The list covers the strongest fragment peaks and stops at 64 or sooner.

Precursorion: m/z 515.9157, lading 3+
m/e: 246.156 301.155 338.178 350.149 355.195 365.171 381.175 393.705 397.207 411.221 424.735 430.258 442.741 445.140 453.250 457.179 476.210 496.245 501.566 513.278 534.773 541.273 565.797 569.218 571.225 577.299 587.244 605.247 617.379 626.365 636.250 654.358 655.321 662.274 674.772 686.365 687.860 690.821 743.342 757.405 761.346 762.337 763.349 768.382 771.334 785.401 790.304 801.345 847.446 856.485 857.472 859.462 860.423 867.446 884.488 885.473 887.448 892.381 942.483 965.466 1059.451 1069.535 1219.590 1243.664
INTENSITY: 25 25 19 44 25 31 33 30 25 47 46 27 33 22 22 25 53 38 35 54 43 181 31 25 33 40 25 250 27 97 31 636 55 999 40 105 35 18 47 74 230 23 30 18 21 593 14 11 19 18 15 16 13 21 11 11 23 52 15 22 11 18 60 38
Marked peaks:
y6+	662.274
b6+	654.358
b7+	785.401
y5+	605.247
y7+	761.346
b5+	541.273
a6+	626.365
a7+	757.405
a5+	513.278
y4+	476.210
y8+	892.381
b8++	442.741
y7++	381.175
y2+	246.156
y5-H2O+	587.244
b8-NH3+	867.446
b3-NH3+	338.178
Suggested sequence: [Delta:H(2)C(2)]-TRAGELMVGEDDAR (leaning, 70%)
Observed mass: 1544.725 Da

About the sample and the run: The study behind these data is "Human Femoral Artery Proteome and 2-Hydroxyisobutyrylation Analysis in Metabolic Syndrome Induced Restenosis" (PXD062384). The biological source of the sample is Homo sapiens. Digestion of the proteins employed trypsin. Spectrometer: timsTOF Pro. The peak lists were processed by MaxQuant, which moves fragments of known charge to their 1+ m/z.